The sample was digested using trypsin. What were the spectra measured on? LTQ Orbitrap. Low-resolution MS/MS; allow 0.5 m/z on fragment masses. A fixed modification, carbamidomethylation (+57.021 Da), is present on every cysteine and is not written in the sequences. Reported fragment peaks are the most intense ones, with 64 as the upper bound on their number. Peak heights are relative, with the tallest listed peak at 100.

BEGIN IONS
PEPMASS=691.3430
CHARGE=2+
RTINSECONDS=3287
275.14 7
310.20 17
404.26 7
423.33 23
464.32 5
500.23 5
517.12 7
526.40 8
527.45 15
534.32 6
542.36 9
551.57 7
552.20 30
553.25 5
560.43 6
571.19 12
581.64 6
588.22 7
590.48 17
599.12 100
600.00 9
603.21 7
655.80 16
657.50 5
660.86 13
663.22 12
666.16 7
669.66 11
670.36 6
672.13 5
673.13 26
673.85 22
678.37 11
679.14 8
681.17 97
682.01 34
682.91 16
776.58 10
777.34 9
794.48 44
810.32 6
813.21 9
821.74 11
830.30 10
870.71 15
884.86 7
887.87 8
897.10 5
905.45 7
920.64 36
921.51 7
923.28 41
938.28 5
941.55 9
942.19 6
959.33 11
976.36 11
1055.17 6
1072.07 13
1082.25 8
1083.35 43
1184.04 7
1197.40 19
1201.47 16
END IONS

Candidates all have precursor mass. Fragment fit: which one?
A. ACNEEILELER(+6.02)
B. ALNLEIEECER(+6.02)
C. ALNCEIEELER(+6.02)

C, peptide ALNCEIEELER(+6.02). How many b and y ions match? 8 for A, 8 for B and 16 for C.

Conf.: 99%
Assigned peaks: 310.20: y2 +ER(+6.02), 423.33: y3 +L, 552.20: y4 +E, 681.17: y5 +E, 794.48: y6 +I, 923.28: y7 +E, 1083.35: y8 +C, 542.36: y8++, 1197.40: y9 +N, 599.12: y9++, 655.80: y10++ +L, 588.22: b5, 830.30: b7 +IE, 959.33: b8 +E, 1201.47: b10 +LE, 534.32: y4-H2O, 663.22: y5-H2O, 905.45: y7-H2O, 571.19: b5-NH3, 813.21: b7-NH3, 942.19: b8-NH3, 553.25: y4 iso1, 682.01: y5 iso1